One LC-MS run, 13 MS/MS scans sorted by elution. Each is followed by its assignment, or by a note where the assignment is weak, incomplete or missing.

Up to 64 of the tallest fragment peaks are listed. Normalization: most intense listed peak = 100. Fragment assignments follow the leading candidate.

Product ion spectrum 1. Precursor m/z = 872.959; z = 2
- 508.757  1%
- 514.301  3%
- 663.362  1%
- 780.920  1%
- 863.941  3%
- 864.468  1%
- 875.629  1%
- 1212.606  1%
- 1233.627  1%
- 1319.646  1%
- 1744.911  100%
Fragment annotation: b5 at 514.301; b11 at 1212.606; prec-H2O^2+ at 863.941; prec at 1744.911
Candidate sequences:
1) ANLKSPLTEEEKNSGK, probability 60%
2) none of these, probability 40%

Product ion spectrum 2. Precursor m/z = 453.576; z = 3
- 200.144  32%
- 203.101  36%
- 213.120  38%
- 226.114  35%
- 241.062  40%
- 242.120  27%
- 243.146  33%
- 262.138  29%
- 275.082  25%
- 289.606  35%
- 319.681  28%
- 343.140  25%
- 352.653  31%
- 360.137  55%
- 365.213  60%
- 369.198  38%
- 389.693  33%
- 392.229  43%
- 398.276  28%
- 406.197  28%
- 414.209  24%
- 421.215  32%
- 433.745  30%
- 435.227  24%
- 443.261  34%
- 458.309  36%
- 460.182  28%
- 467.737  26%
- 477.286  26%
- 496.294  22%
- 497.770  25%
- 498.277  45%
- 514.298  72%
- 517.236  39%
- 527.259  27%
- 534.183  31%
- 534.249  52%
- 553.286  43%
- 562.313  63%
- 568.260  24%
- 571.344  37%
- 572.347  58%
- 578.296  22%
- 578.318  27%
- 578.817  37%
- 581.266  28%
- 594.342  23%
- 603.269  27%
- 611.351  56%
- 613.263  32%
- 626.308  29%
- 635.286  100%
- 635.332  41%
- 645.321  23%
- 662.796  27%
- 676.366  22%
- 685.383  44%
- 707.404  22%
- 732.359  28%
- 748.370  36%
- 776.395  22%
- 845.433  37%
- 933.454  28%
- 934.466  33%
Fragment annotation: y3^2+ +EEK at 203.101; y4 +E at 534.249; y5 +T at 635.286; y6 +L at 748.370; y7 +P at 845.433; b5 at 514.298; b6 +P at 611.351; y7-H2O^2+ at 414.209; y10-H2O^2+ at 578.318; y10-NH3^2+ at 578.817; y11-H2O^2+ at 635.332; b5-H2O at 496.294; b7-NH3 at 707.404; internal-NLKS at 443.261
Candidate sequences:
1) ANLKSPLTEEEK, probability 90%
PTMs: none | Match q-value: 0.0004 | Protein: Quinol:cytochrome c oxidoreductase monoheme cytochrome subunit (SAMN05444388_101277, A0A1M6RCA4) | Protein positions: 84-95

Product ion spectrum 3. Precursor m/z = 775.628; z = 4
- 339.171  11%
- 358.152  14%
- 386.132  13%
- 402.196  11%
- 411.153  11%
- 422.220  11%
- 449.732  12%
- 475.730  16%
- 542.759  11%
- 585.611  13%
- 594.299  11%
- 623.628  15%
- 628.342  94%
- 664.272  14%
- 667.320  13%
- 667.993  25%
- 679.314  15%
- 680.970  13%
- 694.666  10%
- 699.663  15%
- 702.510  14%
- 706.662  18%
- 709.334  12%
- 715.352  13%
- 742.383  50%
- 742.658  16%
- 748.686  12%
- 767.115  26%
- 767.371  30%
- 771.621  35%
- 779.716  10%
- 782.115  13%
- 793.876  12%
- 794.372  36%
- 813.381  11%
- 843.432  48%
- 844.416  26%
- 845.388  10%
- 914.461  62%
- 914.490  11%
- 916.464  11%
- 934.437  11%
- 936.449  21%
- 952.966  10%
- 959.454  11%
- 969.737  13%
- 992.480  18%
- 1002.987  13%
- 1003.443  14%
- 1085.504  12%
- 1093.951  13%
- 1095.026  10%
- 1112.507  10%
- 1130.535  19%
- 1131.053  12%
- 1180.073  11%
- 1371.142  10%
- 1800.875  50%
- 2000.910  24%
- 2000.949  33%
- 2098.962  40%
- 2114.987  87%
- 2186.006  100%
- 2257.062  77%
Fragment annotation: y6 at 628.342; y7 +N at 742.383; y8 +T at 843.432; y8^2+ at 422.220; y9 +A at 914.461; b4 at 402.196; b14^2+ at 793.876; b18 at 2000.949; b19 +N at 2114.987; b20 +A at 2186.006; b21 +A at 2257.062
Candidate sequences:
1) TTAQIHTNYRDGLDVNSNNAATNPNGVNK, probability 90%
PTMs: none | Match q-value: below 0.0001 | Protein: Outer membrane protein beta-barrel domain-containing protein (Fjoh_1311, A5FKD0) | Protein positions: 254-282

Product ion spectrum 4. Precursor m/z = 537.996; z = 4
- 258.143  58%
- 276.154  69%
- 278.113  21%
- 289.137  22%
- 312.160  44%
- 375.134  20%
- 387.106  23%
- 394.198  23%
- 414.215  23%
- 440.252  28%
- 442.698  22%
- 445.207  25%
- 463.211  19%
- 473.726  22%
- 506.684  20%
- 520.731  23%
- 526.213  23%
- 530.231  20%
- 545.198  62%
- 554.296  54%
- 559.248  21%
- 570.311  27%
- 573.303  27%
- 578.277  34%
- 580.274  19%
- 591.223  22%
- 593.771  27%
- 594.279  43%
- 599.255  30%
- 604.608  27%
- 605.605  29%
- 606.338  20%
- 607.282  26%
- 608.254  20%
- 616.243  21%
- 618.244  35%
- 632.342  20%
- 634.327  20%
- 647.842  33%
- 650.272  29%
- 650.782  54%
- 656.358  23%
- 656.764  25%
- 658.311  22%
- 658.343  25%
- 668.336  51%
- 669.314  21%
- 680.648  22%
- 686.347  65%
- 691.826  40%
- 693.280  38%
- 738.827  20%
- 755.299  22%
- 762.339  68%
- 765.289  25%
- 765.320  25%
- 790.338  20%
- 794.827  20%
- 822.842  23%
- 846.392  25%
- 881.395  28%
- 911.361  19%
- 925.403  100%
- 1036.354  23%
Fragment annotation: y2 +EK at 276.154; y6 at 762.339; y7 +Y at 925.403; y7^2+ at 463.211; y9^2+ +FN at 593.771; y10^2+ +N at 650.782; b7 at 686.347; y2-H2O at 258.143; b6-H2O at 554.296; b7-H2O at 668.336; b7-NH3 at 669.314; internal-HYDE at 545.198
Candidate sequences:
1) GGTDKLNYNFNYAHYDEK, probability 90%
PTMs: none | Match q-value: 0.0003 | Protein: TonB-linked outer membrane protein, SusC/RagA family (SAMN05444388_103166, A0A1M5KPX7) | Protein positions: 334-351

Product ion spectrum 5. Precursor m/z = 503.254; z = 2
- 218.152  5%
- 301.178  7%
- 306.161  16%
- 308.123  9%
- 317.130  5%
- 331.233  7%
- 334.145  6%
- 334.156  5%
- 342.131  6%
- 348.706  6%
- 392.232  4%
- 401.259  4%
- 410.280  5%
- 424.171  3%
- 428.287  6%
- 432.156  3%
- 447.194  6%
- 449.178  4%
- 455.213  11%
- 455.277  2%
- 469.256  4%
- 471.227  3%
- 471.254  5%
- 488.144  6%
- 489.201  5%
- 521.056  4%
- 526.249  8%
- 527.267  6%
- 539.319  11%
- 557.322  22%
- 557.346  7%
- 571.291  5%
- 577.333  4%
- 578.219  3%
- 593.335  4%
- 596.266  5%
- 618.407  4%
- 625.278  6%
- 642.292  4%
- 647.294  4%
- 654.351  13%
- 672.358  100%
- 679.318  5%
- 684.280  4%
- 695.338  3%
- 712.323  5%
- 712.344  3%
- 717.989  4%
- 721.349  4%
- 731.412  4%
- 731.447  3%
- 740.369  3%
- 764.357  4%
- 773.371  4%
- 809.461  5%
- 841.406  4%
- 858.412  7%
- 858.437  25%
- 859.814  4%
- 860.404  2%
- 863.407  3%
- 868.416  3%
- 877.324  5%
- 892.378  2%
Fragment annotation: y2 +AK at 218.152; y3 +I at 331.233; y4 +P at 428.287; y5 +E at 557.322; y6 +D at 672.358; y7 +W at 858.437; b2 +FW at 334.156; b3 +D at 449.178; b4 +E at 578.219; y5-H2O at 539.319; y6-H2O at 654.351; y7-NH3 at 841.406; a2 at 306.161; internal-DEP at 342.131; internal-DEPI at 455.213
Candidate sequences:
1) FWDEPIAK, probability 99%
PTMs: none | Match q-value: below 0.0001

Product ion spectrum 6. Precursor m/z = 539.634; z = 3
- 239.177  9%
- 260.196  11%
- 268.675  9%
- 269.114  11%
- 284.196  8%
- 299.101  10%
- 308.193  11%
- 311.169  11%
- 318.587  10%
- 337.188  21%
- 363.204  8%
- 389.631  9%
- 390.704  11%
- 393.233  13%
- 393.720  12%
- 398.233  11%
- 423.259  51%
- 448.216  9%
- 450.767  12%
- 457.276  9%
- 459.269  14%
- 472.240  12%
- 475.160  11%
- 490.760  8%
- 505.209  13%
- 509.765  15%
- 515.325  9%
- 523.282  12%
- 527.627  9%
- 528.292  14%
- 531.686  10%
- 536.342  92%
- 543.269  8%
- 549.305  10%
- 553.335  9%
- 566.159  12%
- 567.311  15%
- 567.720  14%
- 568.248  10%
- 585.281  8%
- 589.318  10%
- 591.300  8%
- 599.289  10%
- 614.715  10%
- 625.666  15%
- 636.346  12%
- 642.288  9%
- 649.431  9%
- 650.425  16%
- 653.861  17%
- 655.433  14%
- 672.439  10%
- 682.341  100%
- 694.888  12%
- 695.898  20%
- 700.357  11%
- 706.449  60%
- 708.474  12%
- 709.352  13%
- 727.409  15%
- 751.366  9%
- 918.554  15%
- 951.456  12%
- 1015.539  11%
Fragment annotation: y2 +LK at 260.196; y3 +Y at 423.259; y4 +L at 536.342; y4^2+ at 268.675; y5 +I at 649.431; y6 +G at 706.449; y8^2+ +PN at 459.269; y12^2+ at 694.888; b6 at 700.357; y8-NH3^2+ at 450.767; y9-NH3 at 1015.539; y11-H2O^2+ at 636.346; b5-H2O at 567.311; b6-H2O at 682.341; b9-NH3 at 951.456; internal-GIL at 284.196; internal-VKED at 472.240
Candidate sequences:
1) EVVKEDPNGILYLK, probability 99%
PTMs: none | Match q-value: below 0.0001 | Protein: Cytochrome c-type biogenesis protein CcsB (SAMN05444388_11031, A0A1M5SLW5) | Protein positions: 178-191

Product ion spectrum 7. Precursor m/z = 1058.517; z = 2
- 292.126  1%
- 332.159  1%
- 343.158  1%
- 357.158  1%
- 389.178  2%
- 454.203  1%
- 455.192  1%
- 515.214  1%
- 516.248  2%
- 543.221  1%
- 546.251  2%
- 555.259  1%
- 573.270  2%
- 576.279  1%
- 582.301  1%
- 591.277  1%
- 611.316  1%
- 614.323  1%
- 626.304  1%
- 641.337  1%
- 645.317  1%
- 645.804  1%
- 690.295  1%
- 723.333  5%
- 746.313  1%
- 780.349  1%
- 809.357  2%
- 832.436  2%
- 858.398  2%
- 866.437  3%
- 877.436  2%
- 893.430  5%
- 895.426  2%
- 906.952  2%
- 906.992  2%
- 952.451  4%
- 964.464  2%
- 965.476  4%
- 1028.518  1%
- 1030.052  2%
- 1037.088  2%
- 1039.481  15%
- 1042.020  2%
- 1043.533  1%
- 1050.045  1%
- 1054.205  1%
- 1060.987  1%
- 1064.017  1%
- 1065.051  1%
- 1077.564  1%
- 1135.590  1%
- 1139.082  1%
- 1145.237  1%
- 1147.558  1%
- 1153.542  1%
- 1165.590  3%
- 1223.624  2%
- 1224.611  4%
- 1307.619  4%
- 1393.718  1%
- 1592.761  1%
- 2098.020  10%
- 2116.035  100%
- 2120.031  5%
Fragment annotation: y8 at 895.426; y9 +G at 952.451; y10 +S at 1039.481; y12 +AL at 1223.624; y14 +GI at 1393.718; b7 at 723.333; b8 +G at 780.349; b9 +I at 893.430; b10 +A at 964.464; b11 +L at 1077.564; b4-H2O at 389.178; b6-H2O at 591.277; b12-NH3 at 1147.558; prec at 2116.035
Candidate sequences:
1) TGFTTTNGIALSGGSENAYVR, probability 90%
PTMs: none | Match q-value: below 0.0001 | Protein: TonB-linked outer membrane protein, SusC/RagA family (SAMN05444388_10231, A0A1M5IDF3) | Protein positions: 335-355

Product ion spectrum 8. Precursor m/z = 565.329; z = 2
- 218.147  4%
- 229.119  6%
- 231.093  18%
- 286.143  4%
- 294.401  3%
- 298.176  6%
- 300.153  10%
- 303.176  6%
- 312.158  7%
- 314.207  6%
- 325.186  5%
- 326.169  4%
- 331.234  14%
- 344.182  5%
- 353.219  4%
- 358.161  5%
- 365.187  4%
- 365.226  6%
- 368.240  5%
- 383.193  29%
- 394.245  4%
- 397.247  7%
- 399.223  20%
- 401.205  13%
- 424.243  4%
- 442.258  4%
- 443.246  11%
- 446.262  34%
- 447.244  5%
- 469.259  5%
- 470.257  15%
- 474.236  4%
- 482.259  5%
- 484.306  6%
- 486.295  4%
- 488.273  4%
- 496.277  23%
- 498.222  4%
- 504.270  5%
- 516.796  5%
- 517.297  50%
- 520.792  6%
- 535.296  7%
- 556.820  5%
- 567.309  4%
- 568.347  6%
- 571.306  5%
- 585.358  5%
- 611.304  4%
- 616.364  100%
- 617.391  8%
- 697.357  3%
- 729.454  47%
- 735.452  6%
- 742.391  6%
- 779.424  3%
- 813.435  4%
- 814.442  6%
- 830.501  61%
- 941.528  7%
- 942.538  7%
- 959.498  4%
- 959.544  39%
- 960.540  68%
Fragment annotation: y2 +AK at 218.147; y3 +L at 331.234; y4 +D at 446.262; y5 +A at 517.297; y6 +V at 616.364; y7 +I at 729.454; y7^2+ at 365.226; y8 +T at 830.501; y9 +E at 959.544; b3 +AVE at 300.153; b4 +T at 401.205; y3-NH3 at 314.207; y9-H2O at 941.528; b4-H2O at 383.193; b5-H2O at 496.277; prec-NH3^2+ at 556.820; internal-VE at 229.119; internal-ETI-H2O at 326.169; internal-ETI at 344.182; internal-IVAD at 399.223; y9-H2O isotope at 942.538
Candidate sequences:
1) AVETIVADLAK, probability 99%
PTMs: none | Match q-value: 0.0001 | Protein: Chaperonin GroEL (groEL, A5FIV1) | Protein positions: 122-132

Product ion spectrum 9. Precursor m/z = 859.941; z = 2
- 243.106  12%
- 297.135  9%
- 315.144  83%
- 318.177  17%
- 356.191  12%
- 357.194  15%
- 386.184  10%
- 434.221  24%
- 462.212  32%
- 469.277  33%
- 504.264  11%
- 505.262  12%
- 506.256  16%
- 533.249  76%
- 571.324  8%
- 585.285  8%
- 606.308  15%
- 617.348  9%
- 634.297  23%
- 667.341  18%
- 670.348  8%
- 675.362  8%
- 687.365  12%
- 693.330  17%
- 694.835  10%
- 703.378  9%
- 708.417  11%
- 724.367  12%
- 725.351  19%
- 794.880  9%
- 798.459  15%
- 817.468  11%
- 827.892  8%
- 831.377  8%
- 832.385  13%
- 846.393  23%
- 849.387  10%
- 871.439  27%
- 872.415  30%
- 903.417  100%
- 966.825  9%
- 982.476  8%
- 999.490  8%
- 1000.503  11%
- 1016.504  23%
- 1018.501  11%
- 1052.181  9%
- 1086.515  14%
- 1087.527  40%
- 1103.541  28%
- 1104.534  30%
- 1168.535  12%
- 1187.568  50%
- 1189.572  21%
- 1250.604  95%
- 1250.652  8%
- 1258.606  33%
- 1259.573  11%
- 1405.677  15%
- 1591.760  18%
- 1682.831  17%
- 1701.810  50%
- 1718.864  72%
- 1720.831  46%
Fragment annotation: y4 at 318.177; y9 at 846.393; y10 +G at 903.417; y11 +I at 1016.504; y12 +S at 1103.541; y13 +F at 1250.604; b3 +INQ at 356.191; b4 +I at 469.277; b6 +FS at 703.378; y8-H2O^2+ at 386.184; y11-NH3 at 999.490; y12-NH3 at 1086.515; y16-NH3^2+ at 794.880; b7-H2O at 798.459; prec at 1718.864
Candidate sequences:
1) INQIFSIGGDQDLGGGK, probability 90%
PTMs: none | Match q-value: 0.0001
Probably mixed in: GAWFATSQFGYQQTK [z=2] - b3 at 315.144; b4 at 462.212; b5 at 533.249; b6 at 634.297; y5 at 667.341; y6 at 724.367; b8 at 849.387; y10 at 1187.568; y11 at 1258.606; y12 at 1405.677; y13 at 1591.760

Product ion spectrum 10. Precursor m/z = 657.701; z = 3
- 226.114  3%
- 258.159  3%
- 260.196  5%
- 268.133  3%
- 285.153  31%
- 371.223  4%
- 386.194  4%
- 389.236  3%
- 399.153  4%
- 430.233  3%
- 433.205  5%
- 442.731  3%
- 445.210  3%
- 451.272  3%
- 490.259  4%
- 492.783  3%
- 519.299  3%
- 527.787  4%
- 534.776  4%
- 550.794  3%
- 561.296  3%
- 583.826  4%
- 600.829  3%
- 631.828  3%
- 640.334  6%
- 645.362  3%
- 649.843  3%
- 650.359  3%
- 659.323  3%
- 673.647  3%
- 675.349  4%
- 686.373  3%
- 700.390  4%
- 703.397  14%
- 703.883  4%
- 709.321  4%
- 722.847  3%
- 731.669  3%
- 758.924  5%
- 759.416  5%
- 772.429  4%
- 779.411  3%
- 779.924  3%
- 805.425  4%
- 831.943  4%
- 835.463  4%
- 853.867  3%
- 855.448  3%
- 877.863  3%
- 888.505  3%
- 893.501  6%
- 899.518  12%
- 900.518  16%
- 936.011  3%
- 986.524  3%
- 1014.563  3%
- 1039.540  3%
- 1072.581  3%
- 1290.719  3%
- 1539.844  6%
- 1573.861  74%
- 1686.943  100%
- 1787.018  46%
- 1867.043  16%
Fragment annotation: y2 +IK at 260.196; y3 +E at 389.236; y6 +NTV at 703.397; y8 +PV at 899.518; y13^2+ at 758.924; y14 +G at 1573.861; y15 +I at 1686.943; y16^2+ +V at 893.501; b3 +NAV at 285.153; b10 at 1072.581; y3-H2O at 371.223; y6-NH3 at 686.373; y15-NH3^2+ at 835.463; b3-NH3 at 268.133; b10-H2O^2+ at 527.787; internal-GLDF at 433.205
Candidate sequences:
1) NAVIGLDFKNPVNTVEIK, probability 90%
PTMs: none | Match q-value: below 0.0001 | Protein: Lipoprotein (SAMN05444388_102252, A0A1M5IVJ0) | Protein positions: 290-307

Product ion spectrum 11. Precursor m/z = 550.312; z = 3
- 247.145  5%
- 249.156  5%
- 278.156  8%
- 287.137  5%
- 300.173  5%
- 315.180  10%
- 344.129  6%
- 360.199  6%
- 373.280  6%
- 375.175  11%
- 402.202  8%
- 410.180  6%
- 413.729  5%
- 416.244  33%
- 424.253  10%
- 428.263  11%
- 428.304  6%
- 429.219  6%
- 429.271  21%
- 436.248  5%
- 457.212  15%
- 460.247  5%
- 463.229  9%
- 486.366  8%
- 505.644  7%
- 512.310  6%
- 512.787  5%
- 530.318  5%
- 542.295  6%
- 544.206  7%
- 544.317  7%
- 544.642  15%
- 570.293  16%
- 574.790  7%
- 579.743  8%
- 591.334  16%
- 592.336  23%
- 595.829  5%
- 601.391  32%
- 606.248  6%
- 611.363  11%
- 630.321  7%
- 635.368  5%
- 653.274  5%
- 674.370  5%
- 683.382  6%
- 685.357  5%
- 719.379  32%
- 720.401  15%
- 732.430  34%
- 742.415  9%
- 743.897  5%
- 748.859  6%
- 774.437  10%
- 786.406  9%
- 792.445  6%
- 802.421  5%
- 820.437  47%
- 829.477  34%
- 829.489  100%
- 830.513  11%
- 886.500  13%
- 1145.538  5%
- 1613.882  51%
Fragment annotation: y3 +LIK at 373.280; y4 +I at 486.366; y5 +D at 601.391; y6 +M at 732.430; y7 +P at 829.489; b2 +KW at 315.180; b3 +L at 428.263; b4 +Y at 591.334; b5 +Q at 719.379; b5^2+ at 360.199; b6 +T at 820.437; b6-H2O at 802.421; b6-NH3^2+ at 402.202; b9-H2O at 1145.538; b10-NH3^2+ at 630.321; a6 at 792.445; prec-NH3^3+ at 544.642; internal-WL at 300.173; internal-PMD at 344.129; internal-PMDI at 457.212; internal-PMDIL at 570.293; internal-PMDILI at 683.382
Candidate sequences:
1) KWLYQTPMDILIK, probability 99%
PTMs: none | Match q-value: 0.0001 | Protein: Phosphoribosylformylglycinamidine synthase (purL, A0A1J7BM76) | Protein positions: 309-321

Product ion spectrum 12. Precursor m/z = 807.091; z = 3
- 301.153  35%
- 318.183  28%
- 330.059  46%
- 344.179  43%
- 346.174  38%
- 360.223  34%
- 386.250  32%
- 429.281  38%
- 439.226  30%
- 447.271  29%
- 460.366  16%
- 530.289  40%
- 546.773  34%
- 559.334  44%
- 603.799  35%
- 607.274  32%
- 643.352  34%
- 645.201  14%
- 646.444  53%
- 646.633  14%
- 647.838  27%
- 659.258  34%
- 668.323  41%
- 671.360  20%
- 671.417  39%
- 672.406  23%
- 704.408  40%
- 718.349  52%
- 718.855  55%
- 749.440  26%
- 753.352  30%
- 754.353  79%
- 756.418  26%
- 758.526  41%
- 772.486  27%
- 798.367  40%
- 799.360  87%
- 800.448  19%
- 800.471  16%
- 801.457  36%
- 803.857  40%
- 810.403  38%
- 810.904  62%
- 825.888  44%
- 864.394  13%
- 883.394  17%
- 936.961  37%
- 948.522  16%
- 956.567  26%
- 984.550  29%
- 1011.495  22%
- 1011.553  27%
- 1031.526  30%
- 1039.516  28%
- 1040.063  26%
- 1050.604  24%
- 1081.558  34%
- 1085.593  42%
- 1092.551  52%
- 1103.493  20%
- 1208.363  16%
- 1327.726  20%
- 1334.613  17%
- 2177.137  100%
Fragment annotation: y3 +TYR at 439.226; y6 +QEG at 753.352; y9 +PIE at 1092.551; y9^2+ at 546.773; y10^2+ +N at 603.799; y11 +Q at 1334.613; y12^2+ +T at 718.349; y14^2+ +IA at 810.403; y19 at 2177.137; b3 +LET at 344.179; b7 at 800.448; b12 at 1327.726; y5-H2O at 607.274; y7-H2O at 864.394; internal-ATQ at 301.153; internal-TPF at 346.174; y12^2+ isotope at 718.855; y14^2+ isotope at 810.904
Candidate sequences:
1) LETPFLVIATQNPIEQEGTYR, probability 90%
PTMs: none | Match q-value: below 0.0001 | Protein: MoxR-like ATPase (SAMN05444388_10633, A0A1M7C4N3) | Protein positions: 160-180

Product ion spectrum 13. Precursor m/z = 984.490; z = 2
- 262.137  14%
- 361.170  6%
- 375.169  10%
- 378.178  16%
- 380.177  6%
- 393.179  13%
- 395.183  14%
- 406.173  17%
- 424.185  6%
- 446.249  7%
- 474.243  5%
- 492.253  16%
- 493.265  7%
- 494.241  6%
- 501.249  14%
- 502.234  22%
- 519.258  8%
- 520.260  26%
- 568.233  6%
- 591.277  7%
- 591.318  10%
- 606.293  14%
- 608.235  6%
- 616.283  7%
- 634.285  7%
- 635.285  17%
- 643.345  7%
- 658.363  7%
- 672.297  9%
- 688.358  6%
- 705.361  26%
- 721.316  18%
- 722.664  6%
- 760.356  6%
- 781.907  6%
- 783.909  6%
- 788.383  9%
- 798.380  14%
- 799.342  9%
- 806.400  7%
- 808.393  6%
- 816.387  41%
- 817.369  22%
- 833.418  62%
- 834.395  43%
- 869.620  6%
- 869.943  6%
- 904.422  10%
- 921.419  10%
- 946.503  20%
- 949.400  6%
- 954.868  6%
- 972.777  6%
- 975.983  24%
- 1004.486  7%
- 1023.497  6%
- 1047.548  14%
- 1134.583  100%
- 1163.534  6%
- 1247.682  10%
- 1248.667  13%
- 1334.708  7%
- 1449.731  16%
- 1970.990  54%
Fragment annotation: y2 +DK at 262.137; y3 +M at 393.179; y4 +V at 492.253; y5 +V at 591.318; y6 +N at 705.361; y7 +Q at 833.418; y8 +I at 946.503; y9 +T at 1047.548; y10 +S at 1134.583; y11 +I at 1247.682; y12 +S at 1334.708; y13 +D at 1449.731; y14^2+ +L at 781.907; b4 at 406.173; b5 +L at 519.258; b6 +D at 634.285; b7 +S at 721.316; b8 +I at 834.395; b9 +S at 921.419; y3-H2O at 375.169; y4-H2O at 474.243; b5-H2O at 501.249; b5-NH3 at 502.234; b6-H2O at 616.283; b8-H2O at 816.387; b8-NH3 at 817.369; b9-NH3 at 904.422; b10-H2O at 1004.486; a4 at 378.178; a6 at 606.293; a8 at 806.400; prec-NH3^2+ at 975.983
Candidate sequences:
1) GSNFLDSISTIQNVVMDK, probability 99%
PTMs: none | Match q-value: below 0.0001

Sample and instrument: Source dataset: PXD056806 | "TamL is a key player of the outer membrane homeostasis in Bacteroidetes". Species of origin: Flavobacterium johnsoniae. The sample: medium: CYE medium. Enzyme: trypsin. The measurements were made on timsTOF Pro.